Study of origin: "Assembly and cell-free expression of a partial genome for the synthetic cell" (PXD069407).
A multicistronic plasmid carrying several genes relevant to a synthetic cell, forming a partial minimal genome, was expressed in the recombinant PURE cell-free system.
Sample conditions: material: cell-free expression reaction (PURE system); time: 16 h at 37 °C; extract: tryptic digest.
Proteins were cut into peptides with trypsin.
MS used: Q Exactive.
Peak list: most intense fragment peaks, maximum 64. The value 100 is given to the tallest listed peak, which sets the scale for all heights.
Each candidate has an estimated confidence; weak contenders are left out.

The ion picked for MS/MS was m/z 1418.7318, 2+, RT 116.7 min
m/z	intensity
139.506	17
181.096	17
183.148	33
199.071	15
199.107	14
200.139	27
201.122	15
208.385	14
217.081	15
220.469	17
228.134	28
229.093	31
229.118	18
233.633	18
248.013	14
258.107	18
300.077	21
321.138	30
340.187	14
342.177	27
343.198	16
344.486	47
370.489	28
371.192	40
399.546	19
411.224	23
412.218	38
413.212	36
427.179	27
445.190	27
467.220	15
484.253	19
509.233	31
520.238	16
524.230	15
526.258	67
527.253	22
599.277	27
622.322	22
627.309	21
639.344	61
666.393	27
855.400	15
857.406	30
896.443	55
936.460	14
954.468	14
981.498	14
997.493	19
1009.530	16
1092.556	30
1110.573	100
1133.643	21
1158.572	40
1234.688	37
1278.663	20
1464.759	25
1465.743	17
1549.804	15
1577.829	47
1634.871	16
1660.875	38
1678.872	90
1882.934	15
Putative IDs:
1. ESIDPIEAVRPAWLTPTVNNIAADLM (confidence 0.90)
PTMs: none; Monoisotopic mass: 2835.4477 Da; Error: +0.5 ppm; Matched intensity: 52%; Bond coverage: 10 of 25; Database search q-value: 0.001; Protein: Glycerol-3-phosphate acyltransferase (plsB, P58130); Observed mass: 2835.449 Da; Specificity: one end was not made by the enzyme
Peak labels: 1110.573 -> b10, 1678.872 -> b15, 526.258 -> PTVNN internal, 639.344 -> PTVNNI internal, 1577.829 -> b14, 371.192 -> IAAD internal, 1158.572 -> y11, 412.218 -> PTVN internal, 1660.875 -> b15-H2O, 413.212 -> NNIA internal, 1092.556 -> b10-H2O, 427.179 -> b4-H2O, 445.190 -> b4, 666.393 -> PIEAVR internal, 342.177 -> NNI internal, 1464.759 -> b13, 411.224 -> PIEA internal, 1278.663 -> b12, 258.107 -> AAD internal, 520.238 -> y5, 199.071 -> b2-H2O, 217.081 -> b2, 855.400 -> b8, 524.230 -> b5-H2O, 954.468 -> b9, 340.187 -> PIE internal, 936.460 -> b9-H2O